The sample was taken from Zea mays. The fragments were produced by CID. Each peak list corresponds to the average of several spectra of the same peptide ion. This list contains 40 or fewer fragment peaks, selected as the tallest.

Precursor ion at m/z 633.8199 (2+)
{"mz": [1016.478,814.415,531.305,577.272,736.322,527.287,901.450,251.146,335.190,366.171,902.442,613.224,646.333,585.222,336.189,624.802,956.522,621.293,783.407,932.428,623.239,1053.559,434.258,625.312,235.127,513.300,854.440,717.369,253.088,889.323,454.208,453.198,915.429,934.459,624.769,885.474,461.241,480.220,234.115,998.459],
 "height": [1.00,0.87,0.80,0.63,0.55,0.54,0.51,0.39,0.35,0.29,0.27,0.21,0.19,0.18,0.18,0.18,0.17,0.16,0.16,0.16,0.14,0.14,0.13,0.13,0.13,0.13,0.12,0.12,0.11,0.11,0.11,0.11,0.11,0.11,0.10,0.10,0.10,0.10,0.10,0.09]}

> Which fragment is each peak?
{"b2": 251.146, "int(HD)": 253.088, "y3": 335.190, "y3 iso1": 336.189, "b3": 366.171, "y4": 434.258, "b4": 453.198, "y5-H2O": 513.300, "y5": 531.305, "y11 2+": 577.272, "b6": 621.293, "parent-H2O 2+": 624.802, "parent-NH3 2+": 625.312, "y6": 646.333, "y7": 717.369, "b7": 736.322, "y8": 814.415, "y9": 901.450, "y9 iso1": 902.442, "b9": 932.428, "y10-H2O": 998.459, "y10": 1016.478}

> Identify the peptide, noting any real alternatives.
LHDSPADPVSTK [secure]

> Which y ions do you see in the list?
y3, y4, y5, y6, y7, y8, y9, y10 and y11.

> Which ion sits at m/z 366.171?
m/z 366.171 is identified as b3, representing the first 3 residues (LHD), charge 1+.

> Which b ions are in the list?
b2, b3, b4, b6, b7 and b9.